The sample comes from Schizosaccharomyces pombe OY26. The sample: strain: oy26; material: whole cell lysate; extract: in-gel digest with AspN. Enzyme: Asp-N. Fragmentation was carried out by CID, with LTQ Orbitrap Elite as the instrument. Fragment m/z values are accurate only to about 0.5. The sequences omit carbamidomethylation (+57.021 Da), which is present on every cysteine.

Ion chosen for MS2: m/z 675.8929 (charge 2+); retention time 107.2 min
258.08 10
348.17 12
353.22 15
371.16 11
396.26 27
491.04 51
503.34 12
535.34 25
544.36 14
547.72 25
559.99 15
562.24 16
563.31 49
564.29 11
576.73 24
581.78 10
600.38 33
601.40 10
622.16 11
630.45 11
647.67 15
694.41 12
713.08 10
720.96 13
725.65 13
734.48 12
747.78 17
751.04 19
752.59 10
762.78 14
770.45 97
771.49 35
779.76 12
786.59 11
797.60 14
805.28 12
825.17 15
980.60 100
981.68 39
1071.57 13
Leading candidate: EQLPILGPKIGW, probability 99%
Chemical formula: C65H103N15O16
Calculated mass: 1349.7707 Da
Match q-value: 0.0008
Protein: Tryptophan synthase (trp2, O13831)
Taxon: Schizosaccharomyces pombe
Specificity: one end was not made by the enzyme
Order taken from the database: E1-Q2, P4-I5, K9-W12
Assigned peaks:
258.08  b2+
353.22  b3-H2O+
371.16  b3+
491.04  y9++
503.34  y4+
563.31  b5-H2O+
600.38  y5+
601.40  y5+ isotope
694.41  b6+
734.48  b7-NH3+
770.45  y7+
771.49  y7+ isotope
980.60  y9+
981.68  y9+ isotope
1071.57  b10-H2O+